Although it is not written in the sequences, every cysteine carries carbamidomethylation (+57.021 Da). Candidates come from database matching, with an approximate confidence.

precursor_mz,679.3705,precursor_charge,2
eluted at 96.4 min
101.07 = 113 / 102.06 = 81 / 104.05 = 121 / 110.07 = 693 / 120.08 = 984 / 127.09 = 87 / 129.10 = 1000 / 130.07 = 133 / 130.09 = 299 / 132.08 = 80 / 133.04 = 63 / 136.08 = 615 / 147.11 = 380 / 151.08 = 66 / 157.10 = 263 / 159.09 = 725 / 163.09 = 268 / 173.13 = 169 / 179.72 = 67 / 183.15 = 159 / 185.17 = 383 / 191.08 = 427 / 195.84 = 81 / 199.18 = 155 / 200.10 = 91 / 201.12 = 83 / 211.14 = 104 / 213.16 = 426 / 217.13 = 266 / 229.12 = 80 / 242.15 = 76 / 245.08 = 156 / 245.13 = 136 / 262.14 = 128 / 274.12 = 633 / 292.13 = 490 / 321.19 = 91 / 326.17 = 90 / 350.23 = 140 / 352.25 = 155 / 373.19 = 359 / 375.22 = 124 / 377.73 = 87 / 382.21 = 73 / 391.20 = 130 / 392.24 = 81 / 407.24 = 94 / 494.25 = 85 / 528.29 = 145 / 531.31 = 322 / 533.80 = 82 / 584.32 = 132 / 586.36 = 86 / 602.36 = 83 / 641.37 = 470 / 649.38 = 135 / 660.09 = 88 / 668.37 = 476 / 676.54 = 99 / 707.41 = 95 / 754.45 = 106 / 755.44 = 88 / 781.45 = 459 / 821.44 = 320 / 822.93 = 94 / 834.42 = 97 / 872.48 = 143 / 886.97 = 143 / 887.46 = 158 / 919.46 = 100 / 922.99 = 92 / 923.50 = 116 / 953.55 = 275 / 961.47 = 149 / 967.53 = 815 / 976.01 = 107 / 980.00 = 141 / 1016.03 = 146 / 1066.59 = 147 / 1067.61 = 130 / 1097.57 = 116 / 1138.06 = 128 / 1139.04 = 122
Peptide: [+43.0058]-FTVWLHGVLDK (prob. 99%)
Monoisotopic mass: 1356.7190 Da | Precursor mass error: +5.5 ppm | Share of listed intensity explained: 60% | Source protein: Zinc finger CCCH domain-containing protein 14 (ZC3H14, Q6PJT7) | Protein positions: 62-72 | Order not shown by the fragments: G7-V8
Annotation:
mz,ion
110.07,imm(H)
120.08,imm(F)
129.10,y1-H2O
130.09,y1-NH3
147.11,y1
157.10,int(GV)
159.09,imm(W)
163.09,a1
173.13,int(TV-CO)
185.17,int(VL-CO)
191.08,b1
201.12,int(TV)
213.16,int(VL)
229.12,int(LD)
262.14,y2
274.12,b2-H2O
292.13,b2
326.17,y6-NH3²⁺
373.19,b3-H2O
375.22,y3
391.20,b3
407.24,int(LHGV)
494.25,int(WLHG)
531.31,y5
533.80,y9²⁺
584.32,y10²⁺
668.37,y6
781.45,y7
967.53,y8
1066.59,y9

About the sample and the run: Species of origin: Homo sapiens. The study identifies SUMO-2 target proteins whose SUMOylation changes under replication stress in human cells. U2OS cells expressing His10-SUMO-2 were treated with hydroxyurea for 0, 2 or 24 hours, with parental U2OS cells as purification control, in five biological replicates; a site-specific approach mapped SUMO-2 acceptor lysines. Sample conditions: strain: U2OS; treatment: hydroxyurea; time: 24 h; extract: His10-SUMO-2 conjugate purification (denaturing). Proteolysis: trypsin. Which fragmentation method? HCD.